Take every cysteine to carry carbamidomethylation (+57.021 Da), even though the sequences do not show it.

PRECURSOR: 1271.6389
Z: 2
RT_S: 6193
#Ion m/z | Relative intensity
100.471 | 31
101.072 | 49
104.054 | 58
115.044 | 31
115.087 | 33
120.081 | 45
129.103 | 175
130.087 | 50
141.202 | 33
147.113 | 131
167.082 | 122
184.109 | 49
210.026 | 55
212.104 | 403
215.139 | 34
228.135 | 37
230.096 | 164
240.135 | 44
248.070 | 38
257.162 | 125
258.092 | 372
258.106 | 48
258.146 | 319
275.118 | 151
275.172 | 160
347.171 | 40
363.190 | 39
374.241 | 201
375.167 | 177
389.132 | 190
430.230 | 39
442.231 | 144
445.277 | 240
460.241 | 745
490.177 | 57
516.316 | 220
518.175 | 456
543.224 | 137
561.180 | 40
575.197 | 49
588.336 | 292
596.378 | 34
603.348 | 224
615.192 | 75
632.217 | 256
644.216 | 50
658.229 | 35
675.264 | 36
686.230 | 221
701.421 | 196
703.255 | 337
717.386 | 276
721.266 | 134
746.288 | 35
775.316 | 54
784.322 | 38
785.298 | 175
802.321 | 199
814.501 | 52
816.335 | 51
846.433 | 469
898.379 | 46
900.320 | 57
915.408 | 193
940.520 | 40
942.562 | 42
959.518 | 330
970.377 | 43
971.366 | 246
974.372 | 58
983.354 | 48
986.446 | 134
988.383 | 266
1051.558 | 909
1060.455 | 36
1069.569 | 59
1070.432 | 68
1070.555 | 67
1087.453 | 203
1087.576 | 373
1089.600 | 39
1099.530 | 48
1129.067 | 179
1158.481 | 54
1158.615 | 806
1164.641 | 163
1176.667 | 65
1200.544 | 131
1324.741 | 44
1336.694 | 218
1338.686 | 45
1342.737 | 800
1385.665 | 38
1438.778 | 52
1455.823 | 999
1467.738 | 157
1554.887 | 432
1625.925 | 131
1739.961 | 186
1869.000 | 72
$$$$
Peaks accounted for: 147.113 y1, 275.172 y2, 374.241 y3, 445.277 y4, 516.316 y5, 603.348 y6, 717.386 y7, 846.433 y8, 959.518 y9, 1087.576 y10, 1158.615 y11, 1342.737 y13, 1455.823 y14, 1554.887 y15, 1625.925 y16, 1739.961 y17, 1869.000 y18, 1129.067 y21^2+, 543.224 b5, 988.383 b9, 1087.453 b10, 1200.544 b11, 129.103 y1-H2O, 130.087 y1-NH3, 257.162 y2-H2O, 1069.569 y10-H2O, 1070.555 y10-NH3, 785.298 b7-H2O, 900.320 b8-NH3, 970.377 b9-H2O, 971.366 b9-NH3, 1070.432 b10-NH3, 258.146 a3, 228.135 internal VQ, 230.096 internal PC-CO, 258.092 internal PC, 389.132 internal PCM, 442.231 internal AQIE, 518.175 internal PCME, 632.217 internal PCMEN, 703.255 internal PCMENA, 101.072 Imm-Q, 104.054 Imm-M
Peptide call: GDLPCMENAVLALAQIENSAAVQK
Est. probability: 99%
PTMs: only the fixed ones
Chemical formula: C107H180N30O37S2
Calculated monoisotopic mass: 2541.2567 Da
Precursor mass error: +2.6 ppm
Share of listed intensity explained: 63%
Cleavages seen: 19 of 23

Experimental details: Sample organism: Homo sapiens. The sample: material: kidney tissue; method: LC-MS/MS, Q Exactive HF. Fragmentation mode: HCD.